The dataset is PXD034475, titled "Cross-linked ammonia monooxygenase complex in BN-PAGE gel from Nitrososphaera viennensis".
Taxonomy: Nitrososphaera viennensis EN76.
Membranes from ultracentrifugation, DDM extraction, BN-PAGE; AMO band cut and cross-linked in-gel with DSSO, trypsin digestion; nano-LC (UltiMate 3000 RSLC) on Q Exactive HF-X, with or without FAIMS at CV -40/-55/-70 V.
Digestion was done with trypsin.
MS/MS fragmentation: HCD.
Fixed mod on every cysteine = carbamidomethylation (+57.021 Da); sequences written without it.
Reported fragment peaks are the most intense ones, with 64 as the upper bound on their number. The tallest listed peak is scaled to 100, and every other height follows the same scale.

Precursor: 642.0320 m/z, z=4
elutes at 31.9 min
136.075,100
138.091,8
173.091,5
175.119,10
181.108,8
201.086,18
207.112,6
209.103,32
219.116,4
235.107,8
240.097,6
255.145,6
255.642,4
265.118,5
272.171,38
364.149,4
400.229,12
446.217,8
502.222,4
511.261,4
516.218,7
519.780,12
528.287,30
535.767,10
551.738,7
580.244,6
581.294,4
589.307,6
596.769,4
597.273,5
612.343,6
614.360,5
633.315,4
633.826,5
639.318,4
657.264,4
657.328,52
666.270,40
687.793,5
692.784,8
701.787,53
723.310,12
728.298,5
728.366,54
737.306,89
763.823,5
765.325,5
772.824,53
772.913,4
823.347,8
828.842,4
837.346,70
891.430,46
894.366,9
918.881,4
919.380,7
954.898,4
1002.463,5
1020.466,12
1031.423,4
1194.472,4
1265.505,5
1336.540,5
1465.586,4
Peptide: HAGGGGQAEEHAGGDAAAEYAEQQPR selected as M+1 [0.99]
Molecular formula: C104H154N36O41
Calculated mass: 2563.1072 Da
Cleavages seen: 17 of 25
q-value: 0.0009
Protein match: Putative chaperone DnaJ (NVIE_018630, A0A060HHP6)
Location: 93-118
Organism: Nitrososphaera viennensis
Neutral mass: 2564.099 Da (M+1 peak)
Residues the ladder does not order: H1-A2, G3-E9, G14-D15
Fragment matches: 136.08 Imm-Y, 737.31 b17(2+), 837.35 b19(2+), 728.37 y6, 772.82 b18(2+), 701.79 b16(2+), 657.33 y5, 891.43 y7, 666.27 b15(2+), 272.17 y2, 209.10 b2, 528.29 y4, 201.09 int(AE), 400.23 y3, 1020.47 y8, 723.31 y14-NH3(2+), 175.12 y1, 894.37 b10, 181.11 a2, 235.11 int(YA), 446.22 y7(2+), 692.78 b16-H2O(2+), 516.22 b11(2+), 551.74 b12(2+), 919.38 b20(2+)+i, 255.15 y2-NH3, 580.24 b13(2+), 207.11 int(YA-CO), 728.30 b17-H2O(2+), 765.33 b9, 173.09 int(AE-CO), 763.82 b18-H2O(2+), 1002.46 y8-H2O, 918.88 b20(2+), 364.15 int(AEY), 511.26 y4-NH3, 1031.42 b11, 502.22 y8-NH3(2+), 639.32 y5-H2O, 657.26 b15-H2O(2+)